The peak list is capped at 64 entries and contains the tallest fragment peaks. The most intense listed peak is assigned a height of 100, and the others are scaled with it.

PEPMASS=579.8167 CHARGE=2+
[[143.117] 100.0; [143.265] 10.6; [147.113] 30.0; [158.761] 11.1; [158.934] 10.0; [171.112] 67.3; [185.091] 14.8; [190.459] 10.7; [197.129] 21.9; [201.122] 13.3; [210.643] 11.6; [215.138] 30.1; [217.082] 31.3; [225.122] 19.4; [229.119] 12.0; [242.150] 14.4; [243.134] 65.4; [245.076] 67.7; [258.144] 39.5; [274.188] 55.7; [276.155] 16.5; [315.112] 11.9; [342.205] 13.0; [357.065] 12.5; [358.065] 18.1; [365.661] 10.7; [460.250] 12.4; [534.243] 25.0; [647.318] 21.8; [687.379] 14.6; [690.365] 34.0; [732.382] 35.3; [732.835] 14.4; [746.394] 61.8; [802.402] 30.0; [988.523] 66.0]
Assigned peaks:
147.113  y1 +K
276.155  y2 +E
534.243  y4 +EE
647.318  y5 +I
746.394  y6 +V
988.523  y8 +LE
171.112  b2 +AV
258.144  y2-H2O
143.117  a2
201.122  int EV-CO
215.138  int LE-CO
225.122  int LE-H2O
229.119  int EV
243.134  int LE
Sequence: AVLEVIEEEK (0.99)
Modifications: none
Error: +0.8 ppm
Explained intensity: 55%
Backbone bonds with an ion: 6 of 9
Species: Caenorhabditis elegans
Residues the ladder does not order: A1-V2, L3-E4

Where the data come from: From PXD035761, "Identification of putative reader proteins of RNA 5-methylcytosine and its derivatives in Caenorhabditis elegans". In terms of species, the sample is from Caenorhabditis elegans. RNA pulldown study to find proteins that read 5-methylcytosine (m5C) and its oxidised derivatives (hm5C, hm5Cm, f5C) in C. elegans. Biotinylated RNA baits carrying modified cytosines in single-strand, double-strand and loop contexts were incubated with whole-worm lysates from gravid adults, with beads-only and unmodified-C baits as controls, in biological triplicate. The protease used was trypsin. Spectra from Q Exactive. Note that fragments of known charge are reported as if singly charged.